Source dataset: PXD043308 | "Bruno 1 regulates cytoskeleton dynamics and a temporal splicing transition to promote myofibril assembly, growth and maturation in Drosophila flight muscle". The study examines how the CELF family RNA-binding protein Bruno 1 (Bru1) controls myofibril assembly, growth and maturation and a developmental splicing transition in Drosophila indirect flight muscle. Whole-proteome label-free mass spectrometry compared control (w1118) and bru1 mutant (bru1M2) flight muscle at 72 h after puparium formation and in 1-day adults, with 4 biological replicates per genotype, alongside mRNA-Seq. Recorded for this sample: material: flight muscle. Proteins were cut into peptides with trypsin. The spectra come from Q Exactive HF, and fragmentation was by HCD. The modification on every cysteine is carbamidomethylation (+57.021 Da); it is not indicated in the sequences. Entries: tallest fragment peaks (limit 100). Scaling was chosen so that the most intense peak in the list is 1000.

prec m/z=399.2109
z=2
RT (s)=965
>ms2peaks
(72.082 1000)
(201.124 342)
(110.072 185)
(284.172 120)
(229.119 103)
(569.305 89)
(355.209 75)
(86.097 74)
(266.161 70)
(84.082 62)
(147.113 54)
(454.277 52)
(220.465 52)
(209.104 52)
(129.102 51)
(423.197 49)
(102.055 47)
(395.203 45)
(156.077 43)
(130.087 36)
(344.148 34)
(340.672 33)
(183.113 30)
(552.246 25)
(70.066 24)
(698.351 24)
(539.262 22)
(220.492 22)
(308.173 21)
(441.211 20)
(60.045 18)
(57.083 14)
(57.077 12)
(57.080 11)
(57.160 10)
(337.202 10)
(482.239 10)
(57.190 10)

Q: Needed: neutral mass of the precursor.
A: Neutral mass = 2 × (m/z − 1.00728) = 796.407 Da.

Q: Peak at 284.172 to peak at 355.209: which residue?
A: Between the peaks lies a gap of 71.037, matching alanine (A), for which the residue mass is 71.037.

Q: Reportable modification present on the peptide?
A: Nope.

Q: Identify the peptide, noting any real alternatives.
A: VEDVAHK, firm, 99%

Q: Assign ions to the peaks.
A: 72.082 [V immonium] | 84.082 [K-NH3 immonium] | 102.055 [E immonium] | 110.072 [H immonium] | 129.102 [y1-H2O] | 130.087 [y1-NH3] | 147.113 [y1] | 201.124 [a2] | 209.104 [int. AH] | 229.119 [b2] | 266.161 [y2-H2O] | 284.172 [y2] | 308.173 [int. VAH] | 337.202 [y3-H2O] | 340.672 [y6-H2O 2+] | 344.148 [b3] | 355.209 [y3] | 423.197 [int. DVAH] | 454.277 [y4] | 569.305 [y5] | 698.351 [y6]

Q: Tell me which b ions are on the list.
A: b2 and b3.

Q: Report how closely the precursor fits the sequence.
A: Computed m/z 399.2112, giving -0.8 ppm error.